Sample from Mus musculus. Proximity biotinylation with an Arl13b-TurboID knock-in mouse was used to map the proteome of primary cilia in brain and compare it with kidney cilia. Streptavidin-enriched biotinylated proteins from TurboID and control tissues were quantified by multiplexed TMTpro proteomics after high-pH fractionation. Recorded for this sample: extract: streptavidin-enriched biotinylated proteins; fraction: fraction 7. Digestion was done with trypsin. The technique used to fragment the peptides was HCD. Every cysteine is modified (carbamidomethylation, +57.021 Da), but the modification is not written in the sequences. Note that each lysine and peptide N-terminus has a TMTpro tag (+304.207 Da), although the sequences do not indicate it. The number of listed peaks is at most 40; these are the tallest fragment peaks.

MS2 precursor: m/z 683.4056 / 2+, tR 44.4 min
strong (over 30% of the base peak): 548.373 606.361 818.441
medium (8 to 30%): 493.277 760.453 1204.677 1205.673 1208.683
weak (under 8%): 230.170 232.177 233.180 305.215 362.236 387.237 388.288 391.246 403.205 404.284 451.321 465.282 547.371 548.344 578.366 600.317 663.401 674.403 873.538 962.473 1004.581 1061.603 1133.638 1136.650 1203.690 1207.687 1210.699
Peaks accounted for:
y1 +K 451.321
y2 +P 548.373
y3 +D 663.401
y4 +P 760.453
y5 +L 873.538
y6 +M 1004.581
b1 +G 362.236
b2 +M 493.277
b3 +L 606.361
b5 +PD 818.441
a2 465.282
a3 578.366
parent-H2O++ 674.403
tag ion 305.215
Assignment: GMLPDPK
Confidence in the match: near certain
Alternatives: none found
Calculated monoisotopic mass: 1364.7983 Da
Explained intensity: 77%
Backbone bonds with an ion: 6 of 6
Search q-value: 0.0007
Measured neutral mass: 1364.797 Da